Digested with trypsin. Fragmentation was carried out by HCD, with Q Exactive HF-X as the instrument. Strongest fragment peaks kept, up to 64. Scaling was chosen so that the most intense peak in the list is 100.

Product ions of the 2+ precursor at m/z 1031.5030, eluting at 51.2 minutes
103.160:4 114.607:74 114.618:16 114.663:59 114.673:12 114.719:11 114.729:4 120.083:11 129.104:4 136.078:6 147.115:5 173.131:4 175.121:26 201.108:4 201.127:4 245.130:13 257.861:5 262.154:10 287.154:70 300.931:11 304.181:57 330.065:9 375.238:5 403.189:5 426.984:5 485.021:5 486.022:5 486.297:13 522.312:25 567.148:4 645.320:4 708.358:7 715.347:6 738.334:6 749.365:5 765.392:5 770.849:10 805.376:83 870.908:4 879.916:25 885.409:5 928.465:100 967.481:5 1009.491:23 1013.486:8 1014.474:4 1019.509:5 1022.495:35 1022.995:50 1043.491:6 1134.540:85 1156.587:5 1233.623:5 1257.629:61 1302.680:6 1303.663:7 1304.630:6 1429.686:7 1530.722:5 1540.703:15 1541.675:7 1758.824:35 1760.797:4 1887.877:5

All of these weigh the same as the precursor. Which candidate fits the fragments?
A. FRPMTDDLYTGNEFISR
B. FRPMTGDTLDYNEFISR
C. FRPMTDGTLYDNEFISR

The answer is B.

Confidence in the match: secure, 99%
Interpreted peaks: 928.465 is y7, 1134.540 is b10, 805.376 is b7, 287.154 is b2-NH3, 1257.629 is y10, 304.181 is b2, 1022.995 is p-NH3(2+), 1022.495 is p-H2O(2+), 1758.824 is y15, 175.121 is y1, 522.312 is y4, 879.916 is y15(2+), 1540.703 is b13, 245.130 is y2-NH3, 120.083 is F immonium, 262.154 is y2, 770.849 is b13(2+), 1429.686 is y12, 1043.491 is y8, 715.347 is y12(2+), 136.078 is Y immonium, 1019.509 is b9, 765.392 is y6, 1156.587 is y9, 375.238 is y3, 1530.722 is y13, 1887.877 is b16, 870.908 is y15-H2O(2+), 173.131 is int. IS-CO, 201.127 is int. IS